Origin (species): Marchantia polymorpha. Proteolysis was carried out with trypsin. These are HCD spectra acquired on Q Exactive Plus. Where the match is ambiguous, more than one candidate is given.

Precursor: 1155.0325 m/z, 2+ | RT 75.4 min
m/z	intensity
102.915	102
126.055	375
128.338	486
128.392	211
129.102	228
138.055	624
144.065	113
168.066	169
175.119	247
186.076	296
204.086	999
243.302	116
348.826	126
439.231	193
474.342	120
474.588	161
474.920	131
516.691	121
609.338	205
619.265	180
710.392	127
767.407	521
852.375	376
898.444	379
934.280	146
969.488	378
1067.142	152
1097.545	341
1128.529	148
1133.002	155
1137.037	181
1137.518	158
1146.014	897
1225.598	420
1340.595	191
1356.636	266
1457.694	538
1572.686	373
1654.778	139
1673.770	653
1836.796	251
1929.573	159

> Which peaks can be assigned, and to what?
175.12 y(1); 439.23 y(3); 609.34 y(5); 710.39 y(6); 767.41 y(7); 898.44 y(8); 969.49 y(9); 1097.55 y(10); 1225.60 y(11); 1356.64 y(12); 1457.69 y(13); 1673.77 y(15); 852.38 b(7); 1340.60 b(11); 619.27 b(5)-NH3; 1146.01 precursor-H2O^2

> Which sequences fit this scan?
KTENYTDTMQQAMGTGLTYR, very strong, 99%

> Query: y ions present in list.
y1, y3, y5, y6, y7, y8, y9, y10, y11, y12, y13 and y15.

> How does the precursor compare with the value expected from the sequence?
The deviation from the calculated m/z of 1155.0305 is +1.8 ppm.